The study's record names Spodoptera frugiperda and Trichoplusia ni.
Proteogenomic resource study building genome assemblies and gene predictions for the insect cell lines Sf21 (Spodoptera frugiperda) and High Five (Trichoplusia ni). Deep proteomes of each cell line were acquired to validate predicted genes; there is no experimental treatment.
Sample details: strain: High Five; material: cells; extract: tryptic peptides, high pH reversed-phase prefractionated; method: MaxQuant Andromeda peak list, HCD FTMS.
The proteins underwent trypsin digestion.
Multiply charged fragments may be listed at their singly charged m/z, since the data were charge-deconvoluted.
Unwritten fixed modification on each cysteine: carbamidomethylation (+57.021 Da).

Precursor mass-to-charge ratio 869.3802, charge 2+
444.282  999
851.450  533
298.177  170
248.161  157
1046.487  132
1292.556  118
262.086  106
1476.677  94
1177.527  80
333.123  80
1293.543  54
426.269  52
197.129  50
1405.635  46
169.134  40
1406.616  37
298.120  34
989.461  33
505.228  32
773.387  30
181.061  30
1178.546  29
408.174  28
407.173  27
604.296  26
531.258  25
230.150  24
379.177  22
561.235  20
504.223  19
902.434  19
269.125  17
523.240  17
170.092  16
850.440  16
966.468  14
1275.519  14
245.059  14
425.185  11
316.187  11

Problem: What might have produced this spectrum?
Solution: {"NM(+15.99)ALDMGSELENQNR": "almost certain"}

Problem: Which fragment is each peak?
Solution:
- 245.059: b2-17
- 262.086: b2
- 269.125: b3-64
- 333.123: b3
- 531.258: y4
- 561.235: b5
- 773.387: y6
- 902.434: y7
- 989.461: y8
- 1046.487: y9
- 1177.527: y10
- 1275.519: y11-17
- 1292.556: y11
- 1405.635: y12
- 1476.677: y13

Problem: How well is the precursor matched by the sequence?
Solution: The theoretical m/z is 869.3802, which gives an error of 0.0 ppm.